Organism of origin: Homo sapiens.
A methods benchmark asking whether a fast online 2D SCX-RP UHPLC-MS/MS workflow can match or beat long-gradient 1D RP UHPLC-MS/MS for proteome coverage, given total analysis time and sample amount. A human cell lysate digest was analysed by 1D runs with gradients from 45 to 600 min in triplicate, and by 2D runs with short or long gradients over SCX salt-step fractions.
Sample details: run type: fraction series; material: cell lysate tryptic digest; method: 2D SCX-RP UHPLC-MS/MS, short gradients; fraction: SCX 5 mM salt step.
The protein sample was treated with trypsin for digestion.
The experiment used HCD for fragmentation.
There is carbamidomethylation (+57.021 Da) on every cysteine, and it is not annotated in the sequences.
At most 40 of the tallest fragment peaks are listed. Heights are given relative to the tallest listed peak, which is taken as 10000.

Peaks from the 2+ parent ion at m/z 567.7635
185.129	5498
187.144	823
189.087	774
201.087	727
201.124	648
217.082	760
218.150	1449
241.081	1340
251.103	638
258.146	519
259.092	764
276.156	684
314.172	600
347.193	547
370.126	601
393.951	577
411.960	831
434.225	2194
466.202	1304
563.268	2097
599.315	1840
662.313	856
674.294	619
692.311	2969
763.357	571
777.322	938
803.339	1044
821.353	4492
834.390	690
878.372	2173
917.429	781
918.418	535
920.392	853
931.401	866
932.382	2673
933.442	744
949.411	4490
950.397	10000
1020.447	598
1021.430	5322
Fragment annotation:
| m/z | ion |
|---|---|
| 218.150 | y2 |
| 347.193 | y3 |
| 434.225 | y4 |
| 563.268 | y5 |
| 692.311 | y6 |
| 821.353 | y7 |
| 950.397 | y8 |
| 1021.430 | y9 |
| 185.129 | b2 |
| 314.172 | b3 |
| 201.124 | y2-NH3 |
| 674.294 | y6-H2O |
| 803.339 | y7-H2O |
| 932.382 | y8-H2O |
| 189.087 | int ES-CO |
| 201.087 | int AQ[Deamidated] |
| 217.082 | int ES |
| 241.081 | int Q[Deamidated]E-H2O |
| 259.092 | int Q[Deamidated]E |
Best candidate: LAQ[Deamidated]EEESEAK, confident, 98%
Elemental formula: C46H75N11O22
Precursor error: +3.2 ppm
Explained intensity: 67%
Bonds covered: 8 of 9
Organism: Homo sapiens
Observed mass: 1133.512 Da